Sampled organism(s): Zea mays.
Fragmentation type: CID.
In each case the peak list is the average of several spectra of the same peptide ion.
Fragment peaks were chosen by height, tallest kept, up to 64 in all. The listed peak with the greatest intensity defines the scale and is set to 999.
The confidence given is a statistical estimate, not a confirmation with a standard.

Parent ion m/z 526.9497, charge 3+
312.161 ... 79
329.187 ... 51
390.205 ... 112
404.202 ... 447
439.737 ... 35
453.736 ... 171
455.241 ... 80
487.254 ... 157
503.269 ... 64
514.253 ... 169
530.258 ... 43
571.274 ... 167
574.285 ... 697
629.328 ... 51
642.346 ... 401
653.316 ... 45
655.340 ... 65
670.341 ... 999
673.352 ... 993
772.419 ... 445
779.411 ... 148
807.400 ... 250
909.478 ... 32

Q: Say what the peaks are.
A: {"312.16": "y3-NH3", "329.19": "y3", "404.20": "b7 2+", "453.74": "b8 2+", "455.24": "y9 2+", "487.25": "y5", "503.27": "b9 2+", "514.25": "b4", "571.27": "b5", "574.29": "y6", "642.35": "a6", "653.32": "b6-NH3", "670.34": "b6", "673.35": "y7", "772.42": "y8", "779.41": "a7", "807.40": "b7", "909.48": "y9"}

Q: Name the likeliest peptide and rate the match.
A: RLEN(deam)GVHVVSGTPGR (secure)

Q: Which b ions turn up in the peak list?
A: b4, b5, b6, b7, b8 and b9.

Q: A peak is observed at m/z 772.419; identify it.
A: m/z 772.419 is identified as y8, representing the last 8 residues (VVSGTPGR), charge 1+.